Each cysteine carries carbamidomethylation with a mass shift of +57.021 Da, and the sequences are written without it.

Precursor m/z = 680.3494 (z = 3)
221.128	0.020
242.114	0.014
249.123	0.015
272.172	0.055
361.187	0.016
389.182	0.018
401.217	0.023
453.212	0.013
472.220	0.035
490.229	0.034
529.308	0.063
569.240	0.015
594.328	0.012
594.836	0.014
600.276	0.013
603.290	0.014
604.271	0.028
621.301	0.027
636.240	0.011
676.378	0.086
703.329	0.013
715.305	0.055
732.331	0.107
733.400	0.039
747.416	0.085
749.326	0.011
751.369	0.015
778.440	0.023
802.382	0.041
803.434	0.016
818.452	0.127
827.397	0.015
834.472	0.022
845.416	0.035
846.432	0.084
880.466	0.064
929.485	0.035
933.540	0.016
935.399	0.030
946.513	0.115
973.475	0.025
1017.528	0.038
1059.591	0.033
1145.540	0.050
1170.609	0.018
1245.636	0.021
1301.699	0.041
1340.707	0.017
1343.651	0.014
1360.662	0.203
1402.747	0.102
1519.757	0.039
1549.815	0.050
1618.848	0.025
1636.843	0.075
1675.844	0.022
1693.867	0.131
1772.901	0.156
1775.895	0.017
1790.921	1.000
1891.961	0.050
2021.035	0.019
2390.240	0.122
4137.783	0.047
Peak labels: [(221.128, "a2"), (242.114, "PGS internal"), (249.123, "b2"), (272.172, "y2"), (389.182, "PGSF internal"), (401.217, "y3"), (472.220, "b5-18"), (490.229, "b5"), (529.308, "y4"), (594.328, "y10^2"), (604.271, "PGSFTN internal"), (676.378, "y5"), (747.416, "y6"), (818.452, "y7"), (929.485, "y8-17"), (946.513, "y8"), (1059.591, "y9"), (1301.699, "y11"), (1402.747, "y12"), (1549.815, "y13"), (1618.848, "y14-18"), (1636.843, "y14"), (1675.844, "y15-18"), (1693.867, "y15"), (1772.901, "y16-18"), (1790.921, "y16"), (1891.961, "y17")]
Sequence: FTPGSFTNQIQAAFKEPR
ID confidence: 99%
Modifications: none
Theoretical neutral mass: 2038.0272 Da
Share of listed intensity explained: 65%
Cleavages seen: 16 of 17
Further peaks fit a co-eluting peptide: DLDHFSAWLTR (2+), giving b6 715.305, y6 733.400, y7 880.466, y8 1017.528, y10 1245.636

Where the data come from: The biological source of the sample is Adineta vaga. Experimental condition: material: whole animal soluble protein extract. The protease here was trypsin. Instrument used: timsTOF Pro.